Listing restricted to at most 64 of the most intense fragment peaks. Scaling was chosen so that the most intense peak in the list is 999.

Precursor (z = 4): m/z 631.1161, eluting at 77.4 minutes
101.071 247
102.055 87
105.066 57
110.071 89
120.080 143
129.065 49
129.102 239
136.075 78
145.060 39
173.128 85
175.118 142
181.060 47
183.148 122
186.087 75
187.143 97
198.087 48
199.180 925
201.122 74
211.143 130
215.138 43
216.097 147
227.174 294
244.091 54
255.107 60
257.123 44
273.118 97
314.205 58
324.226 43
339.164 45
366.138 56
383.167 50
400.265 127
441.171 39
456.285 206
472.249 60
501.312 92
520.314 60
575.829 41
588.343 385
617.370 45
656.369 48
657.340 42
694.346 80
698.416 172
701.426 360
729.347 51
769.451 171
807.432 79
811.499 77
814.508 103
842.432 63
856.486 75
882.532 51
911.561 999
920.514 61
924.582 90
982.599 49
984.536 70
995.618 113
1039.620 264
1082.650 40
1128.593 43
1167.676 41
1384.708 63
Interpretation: LLSLDRLLASQGSQGAPLLSTPKR
Certainty: 0.99
Runners-up: none close
Molecular formula: C110H193N33O34
Theoretical neutral mass: 2520.4388 Da
Error: -1.4 ppm
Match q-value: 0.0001
Protein match: Kinesin-like protein KIF22 (KIF22, Q14807)
Protein's organism: Homo sapiens
Observed mass: 2520.435 Da
Order not shown by the fragments: L4-R6, G12-S13, P22-K23
Fragment annotation: 911.561 (y8+), 199.180 (a2+), 588.343 (y5+), 701.426 (y6+), 227.174 (b2+), 1039.620 (y10+), 101.071 (imm(Q)), 456.285 (y8++), 698.416 (b6+), 216.097 (int(SQ)), 175.118 (y1+), 211.143 (int(PL)), 400.265 (y3+), 183.148 (int(PL-CO)), 995.618 (b9+), 814.508 (y7+), 273.118 (int(SQG)), 501.312 (y4+), 924.582 (b8+), 173.128 (int(LS-CO)), 811.499 (b7+), 186.087 (int(QG)), 201.122 (int(LS)), 472.249 (int(SLDR)), 520.314 (y10++), 255.107 (int(SQG-H2O)), 314.205 (b3+), 129.065 (int(GA)), 982.599 (y9+), 656.369 (y13++), 198.087 (int(SQ-H2O)), 257.123 (int(QGA)), 324.226 (int(PLL)), 1167.676 (y11+), 575.829 (y11-NH3++), 1082.650 (b10+), 145.060 (int(GS))

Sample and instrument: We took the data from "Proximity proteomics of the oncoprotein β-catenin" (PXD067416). Biological source: Homo sapiens. The sample: strain: HEK293T; material: cells, streptavidin pull-down of biotinylated proteins; treatment: biotin; dose: 500 µM biotin; time: 3 h biotin labelling; medium: DMEM with 10% fetal bovine serum. Digestion: trypsin. Instrument used: LTQ Orbitrap Velos. Fragmentation used: HCD.